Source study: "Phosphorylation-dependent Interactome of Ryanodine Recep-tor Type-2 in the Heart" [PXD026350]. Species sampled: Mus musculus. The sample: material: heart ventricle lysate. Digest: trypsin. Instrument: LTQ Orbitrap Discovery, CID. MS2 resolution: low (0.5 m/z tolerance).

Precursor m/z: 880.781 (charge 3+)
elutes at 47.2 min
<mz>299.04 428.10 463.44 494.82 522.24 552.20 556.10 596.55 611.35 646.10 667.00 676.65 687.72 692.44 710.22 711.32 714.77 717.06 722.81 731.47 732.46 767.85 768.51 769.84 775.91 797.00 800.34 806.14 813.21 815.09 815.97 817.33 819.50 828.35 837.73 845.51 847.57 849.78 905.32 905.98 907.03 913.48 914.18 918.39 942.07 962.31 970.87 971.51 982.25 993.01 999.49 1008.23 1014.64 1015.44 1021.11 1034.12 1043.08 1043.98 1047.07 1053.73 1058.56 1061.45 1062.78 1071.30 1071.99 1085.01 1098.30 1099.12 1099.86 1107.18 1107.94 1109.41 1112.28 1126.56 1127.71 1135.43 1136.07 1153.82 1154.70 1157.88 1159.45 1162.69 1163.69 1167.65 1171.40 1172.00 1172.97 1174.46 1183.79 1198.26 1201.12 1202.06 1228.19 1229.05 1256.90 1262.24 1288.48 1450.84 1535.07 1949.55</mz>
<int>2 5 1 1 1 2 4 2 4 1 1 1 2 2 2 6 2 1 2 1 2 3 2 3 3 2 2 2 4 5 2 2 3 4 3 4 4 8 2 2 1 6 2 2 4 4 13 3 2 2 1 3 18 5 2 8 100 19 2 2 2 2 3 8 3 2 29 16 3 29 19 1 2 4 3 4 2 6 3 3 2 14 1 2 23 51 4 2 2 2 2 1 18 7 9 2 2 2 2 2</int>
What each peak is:
* 611.35 = y11++
* 711.32 = y13++ +AE
* 767.85 = y14++ +L
* 849.78 = y15++ +Y
* 913.48 = y17++ +AG
* 970.87 = y18++ +D
* 1014.64 = y19++ +S
* 1043.08 = y20++ +G
* 1107.18 = y21++ +Q
* 1172.00 = y22++ +E
* 1228.19 = y23++ +L
* 1256.90 = y24++ +G
* 428.10 = b4+
* 556.10 = b5+ +Q
* 1034.12 = y20-H2O++
* 1098.30 = y21-H2O++
* 1162.69 = y22-H2O++
Putative peptide: [+57.0215]-AGLEQGSDAGYLAESQKFGELALTK
Estimated confidence: 0.85
Mods: carbamidomethylation on the N-terminus | Theoretical neutral mass: 2639.3079 Da | Backbone bonds with an ion: 12 of 24 | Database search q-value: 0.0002 | From protein: Trifunctional enzyme subunit alpha, mitochondrial (Hadha, Q8BMS1) | Protein positions: 310-334 | Observed mass: 2639.321 Da | Order taken from the database: A9-G10, A13-E14, S15-K25